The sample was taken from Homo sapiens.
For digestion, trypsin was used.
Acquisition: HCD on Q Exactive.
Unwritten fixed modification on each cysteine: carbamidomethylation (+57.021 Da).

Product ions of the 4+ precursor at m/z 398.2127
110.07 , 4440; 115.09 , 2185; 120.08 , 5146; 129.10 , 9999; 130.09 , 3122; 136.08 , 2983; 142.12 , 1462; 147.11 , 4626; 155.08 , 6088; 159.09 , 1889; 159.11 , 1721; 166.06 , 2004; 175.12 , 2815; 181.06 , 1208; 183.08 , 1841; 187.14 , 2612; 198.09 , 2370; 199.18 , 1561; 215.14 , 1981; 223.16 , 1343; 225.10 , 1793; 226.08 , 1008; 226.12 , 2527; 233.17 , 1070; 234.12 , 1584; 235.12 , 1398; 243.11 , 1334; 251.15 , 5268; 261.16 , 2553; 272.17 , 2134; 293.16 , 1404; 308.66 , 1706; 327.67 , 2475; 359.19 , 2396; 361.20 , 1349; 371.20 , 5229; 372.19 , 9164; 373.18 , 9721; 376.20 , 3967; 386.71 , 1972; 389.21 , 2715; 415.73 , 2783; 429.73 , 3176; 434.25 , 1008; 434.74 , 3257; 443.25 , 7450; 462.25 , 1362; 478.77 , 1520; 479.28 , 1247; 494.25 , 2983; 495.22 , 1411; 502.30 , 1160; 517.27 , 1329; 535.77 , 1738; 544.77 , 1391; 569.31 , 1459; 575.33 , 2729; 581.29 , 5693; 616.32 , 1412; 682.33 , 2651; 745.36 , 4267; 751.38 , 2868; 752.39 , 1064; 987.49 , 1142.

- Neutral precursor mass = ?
  1588.822 Da, found by subtracting 1.00728 from the m/z and multiplying the difference by 4.

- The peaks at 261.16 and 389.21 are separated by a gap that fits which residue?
  The separation is 128.05, consistent with glutamine (Q) at residue mass 128.06.

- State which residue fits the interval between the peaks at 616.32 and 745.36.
  The spacing comes out at 129.04. That corresponds to glutamate (E), residue mass 129.04.

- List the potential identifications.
  LHIDHEIETLQNK
Reliability: firm, 99%

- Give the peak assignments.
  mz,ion
110.07,immonium H
129.10,y1-H2O
130.09,y1-NH3
147.11,y1
223.16,a2
251.15,b2
261.16,y2
308.66,b5++
371.20,y3-H2O
372.19,y3-NH3
373.18,b6++
389.21,y3
429.73,b7++
494.25,b8++
502.30,y4
535.77,b9-H2O++
544.77,b9++
616.32,b5
745.36,b6
987.49,b8

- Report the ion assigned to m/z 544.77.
  The signal at m/z 544.77 is annotated b9++: the first 9 residues (LHIDHEIET), charge 2+.

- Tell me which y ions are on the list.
  y1, y2, y3 and y4.

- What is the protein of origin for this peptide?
  Extracellular sulfatase Sulf-2 (SULF2, Q8IWU5), residues 629 to 641.